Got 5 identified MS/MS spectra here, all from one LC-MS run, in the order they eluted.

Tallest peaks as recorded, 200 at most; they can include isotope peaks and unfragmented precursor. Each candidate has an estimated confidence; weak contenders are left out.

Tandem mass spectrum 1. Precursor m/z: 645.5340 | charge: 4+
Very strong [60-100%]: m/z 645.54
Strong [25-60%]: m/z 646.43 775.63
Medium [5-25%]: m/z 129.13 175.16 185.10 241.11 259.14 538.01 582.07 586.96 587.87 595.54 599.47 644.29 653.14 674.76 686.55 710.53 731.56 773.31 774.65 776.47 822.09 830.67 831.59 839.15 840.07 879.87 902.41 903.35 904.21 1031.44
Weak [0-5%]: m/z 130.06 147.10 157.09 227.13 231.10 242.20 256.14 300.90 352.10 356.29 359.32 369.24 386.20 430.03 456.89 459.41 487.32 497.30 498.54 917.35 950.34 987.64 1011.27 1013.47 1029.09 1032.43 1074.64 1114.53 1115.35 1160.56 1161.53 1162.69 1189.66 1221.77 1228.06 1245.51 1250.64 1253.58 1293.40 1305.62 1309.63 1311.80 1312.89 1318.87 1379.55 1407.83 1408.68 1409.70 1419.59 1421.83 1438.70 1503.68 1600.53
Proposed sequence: KGAEEEEEEEDDDSEEEIKAIR
How sure: secure
Mods: none; Precursor mass error: +1.0 ppm; Bond coverage: 14 of 21; Protein: Dematin (Dmtn, Q9WV69); Order not fixed by the main ion series: K1-A3, A20-I21
Peak assignments: 175.16: y1+; 359.32: y3+; 487.32: y4+; 300.90: y5++; 987.64: y8+; 1074.64: y9+; 538.01: y9++; 1189.66: y10+; 595.54: y10++; 653.14: y11++; 1419.59: y12+; 710.53: y12++; 774.65: y13++; 839.15: y14++; 904.21: y15++; 129.13: b3++; 386.20: b4+; 773.31: b7+; 902.41: b8+; 1031.44: b9+; 1160.56: b10+; 157.09: y1-H2O+; 830.67: y14-H2O++; 369.24: b4-NH3+; 497.30: b5-H2O+; 1013.47: b9-H2O+; 903.35: b8+ 13C; 1032.43: b9+ 13C

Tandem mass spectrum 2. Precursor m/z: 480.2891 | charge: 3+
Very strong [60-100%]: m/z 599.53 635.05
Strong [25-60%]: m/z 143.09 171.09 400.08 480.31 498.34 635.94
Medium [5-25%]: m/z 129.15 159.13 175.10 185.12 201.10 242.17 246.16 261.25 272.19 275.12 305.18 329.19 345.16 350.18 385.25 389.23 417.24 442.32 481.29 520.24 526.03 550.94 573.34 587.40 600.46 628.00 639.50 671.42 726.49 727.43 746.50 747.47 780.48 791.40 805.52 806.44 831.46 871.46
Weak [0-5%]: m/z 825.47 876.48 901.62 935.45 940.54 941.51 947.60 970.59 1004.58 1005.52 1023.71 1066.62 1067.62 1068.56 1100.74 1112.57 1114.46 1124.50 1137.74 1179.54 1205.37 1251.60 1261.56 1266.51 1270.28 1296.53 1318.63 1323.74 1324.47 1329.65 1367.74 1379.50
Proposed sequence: AVAPLRPGELLFR
How sure: secure
Mods: none; Precursor mass error: -0.1 ppm; Bond coverage: 5 of 12; Protein: Histone-lysine N-methyltransferase SMYD3 (Smyd3, Q9CWR2); Order not fixed by the main ion series: A1-V2, P4-R6, P7-L10, L11-F12
Peak assignments: 175.10: y1+; 831.46: y7+; 599.53: y10++; 400.08: y10+++; 635.05: y11++; 171.09: b2+; 242.17: b3+; 1004.58: b10+; 417.24: y3-H2O+; 143.09: a2+; 1005.52: b10+ 13C

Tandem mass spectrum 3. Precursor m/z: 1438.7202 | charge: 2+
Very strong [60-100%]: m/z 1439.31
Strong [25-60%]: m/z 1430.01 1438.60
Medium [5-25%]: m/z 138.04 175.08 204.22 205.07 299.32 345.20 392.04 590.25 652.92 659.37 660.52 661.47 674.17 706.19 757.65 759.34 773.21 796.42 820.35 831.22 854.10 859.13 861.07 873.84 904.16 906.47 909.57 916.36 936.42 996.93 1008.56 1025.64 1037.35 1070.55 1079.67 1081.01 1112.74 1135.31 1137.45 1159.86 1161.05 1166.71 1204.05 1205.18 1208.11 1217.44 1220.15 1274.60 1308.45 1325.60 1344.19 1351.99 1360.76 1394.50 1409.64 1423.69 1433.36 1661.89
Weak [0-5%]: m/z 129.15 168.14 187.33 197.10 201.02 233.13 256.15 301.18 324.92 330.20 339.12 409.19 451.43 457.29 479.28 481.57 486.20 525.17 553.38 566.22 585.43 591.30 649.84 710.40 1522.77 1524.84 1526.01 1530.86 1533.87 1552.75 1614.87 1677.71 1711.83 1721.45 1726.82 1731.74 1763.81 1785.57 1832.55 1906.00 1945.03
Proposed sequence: FSKVEDMAELTCLNEASVLHNLKER
How sure: secure
Mods: none; Precursor mass error: +1.7 ppm; Bond coverage: 12 of 24; Protein: Myosin-9 (Myh9, Q8VDD5); Order not fixed by the main ion series: F1-V4, E5-D6, M7-E9, T11-C12, N14-E15, A16-S17, N21-E24
Peak assignments: 175.08: y1+; 659.37: y5+; 796.42: y6+; 909.57: y7+; 1008.56: y8+; 1166.71: y10+; 1409.64: y12+; 1522.77: y13+; 1726.82: y15+; 1208.11: y21++; 706.19: b6+; 1037.35: b9+; 345.20: b3-H2O+; 820.35: b7-NH3+; 1763.81: b16-H2O+; 1430.01: parent-H2O++

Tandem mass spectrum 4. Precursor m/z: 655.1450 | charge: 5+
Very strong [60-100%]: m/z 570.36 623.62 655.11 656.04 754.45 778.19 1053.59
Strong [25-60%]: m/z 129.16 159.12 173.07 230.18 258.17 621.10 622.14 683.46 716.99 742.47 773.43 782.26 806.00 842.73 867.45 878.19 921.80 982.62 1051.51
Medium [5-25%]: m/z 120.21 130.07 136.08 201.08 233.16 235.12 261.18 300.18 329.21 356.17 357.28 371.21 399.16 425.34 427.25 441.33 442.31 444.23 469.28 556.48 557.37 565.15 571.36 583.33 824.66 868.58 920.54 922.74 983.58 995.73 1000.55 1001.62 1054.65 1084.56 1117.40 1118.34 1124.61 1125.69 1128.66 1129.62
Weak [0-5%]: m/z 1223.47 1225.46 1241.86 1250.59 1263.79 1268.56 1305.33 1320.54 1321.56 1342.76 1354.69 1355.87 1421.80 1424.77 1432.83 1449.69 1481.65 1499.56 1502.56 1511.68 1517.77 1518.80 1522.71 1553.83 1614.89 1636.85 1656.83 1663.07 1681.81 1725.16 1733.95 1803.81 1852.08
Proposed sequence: FAHLLNQSQEDFSAEAELLKLQEEVVRK
How sure: secure
Mods: none; Precursor mass error: +0.0 ppm; Bond coverage: 13 of 27; Protein: IQ motif containing GTPase activating protein 3 (Iqgap3, B9EKT6); Order not fixed by the main ion series: F1-H3, L5-Q7, S8-Q9, E10-F12, A16-E17, Q22-K28
Peak assignments: 444.23: y7++; 1000.55: y8+; 1128.66: y9+; 565.15: y9++; 1241.86: y10+; 1354.69: y11+; 778.19: y13++; 842.73: y14++; 878.19: y15++; 921.80: y16++; 1117.40: y19++; 356.17: b3+; 469.28: b4+; 235.12: b4++; 824.66: b7+; 129.16: y1-H2O+; 982.62: y8-H2O+; 201.08: b2-H2O+; 441.33: a4+; 742.47: y12++ or y6-NH3+; 120.21: imm. F; 983.58: y8-H2O+ 13C; 1001.62: y8+ 13C; 1129.62: y9+ 13C; 1355.87: y11+ 13C

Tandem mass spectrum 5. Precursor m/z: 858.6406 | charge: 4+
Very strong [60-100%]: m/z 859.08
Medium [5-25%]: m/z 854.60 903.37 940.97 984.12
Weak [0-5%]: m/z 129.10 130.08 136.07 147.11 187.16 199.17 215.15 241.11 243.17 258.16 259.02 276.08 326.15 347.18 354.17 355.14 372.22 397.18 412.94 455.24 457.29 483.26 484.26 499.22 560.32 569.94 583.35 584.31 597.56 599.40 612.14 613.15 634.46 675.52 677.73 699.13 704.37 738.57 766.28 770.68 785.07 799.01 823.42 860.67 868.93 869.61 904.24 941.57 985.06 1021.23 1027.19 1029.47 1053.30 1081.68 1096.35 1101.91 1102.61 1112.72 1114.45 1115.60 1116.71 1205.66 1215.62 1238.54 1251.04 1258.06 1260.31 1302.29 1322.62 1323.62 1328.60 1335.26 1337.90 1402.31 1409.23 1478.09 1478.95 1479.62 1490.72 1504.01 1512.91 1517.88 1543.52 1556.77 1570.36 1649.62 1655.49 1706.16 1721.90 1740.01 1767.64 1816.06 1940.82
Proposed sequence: [Gln->pyro-Glu]-QELEEICHDLEARVEEEEERCQYLQAEK
How sure: secure
Mods: cyclisation to pyroglutamate on the N-terminus; Precursor mass error: +1.2 ppm; Bond coverage: 16 of 27; Protein: Myosin-9 (Myh9, Q8VDD5); Order not fixed by the main ion series: Q1-E2, A12-E17, R20-Q25
Peak assignments: 147.11: y1+; 276.08: y2+; 347.18: y3+; 569.94: y9++; 634.46: y10++; 699.13: y11++; 704.37: y17+++; 785.07: y19+++; 823.42: y20+++; 868.93: y21+++; 903.37: y22+++; 940.97: y23+++; 984.12: y24+++; 1027.19: y25+++; 241.11: b2+; 354.17: b3+; 483.26: b4+; 612.14: b5+; 597.56: b10++; 1322.62: b11+; 1029.47: b25+++; 129.10: y1-H2O+; 258.16: y2-H2O+; 259.02: y2-NH3+; 457.29: y4-H2O+; 326.15: a3+; 455.24: a4+; 136.07: imm. Y; 355.14: b3+ 13C; 484.26: b4+ 13C; 613.15: b5+ 13C; 1323.62: b11+ 13C

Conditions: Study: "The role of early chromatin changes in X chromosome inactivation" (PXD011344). Organism of origin: Mus musculus. Sample details: strain: TX1072 female embryonic stem cell line or derived clone; material: embryonic stem cell nuclear extract; extract: anti-FLAG immunoprecipitation, on-bead digest. The sample was digested using trypsin. Mass spectrometer Orbitrap Fusion, fragmentation HCD. MS2 resolution: low (0.5 m/z tolerance).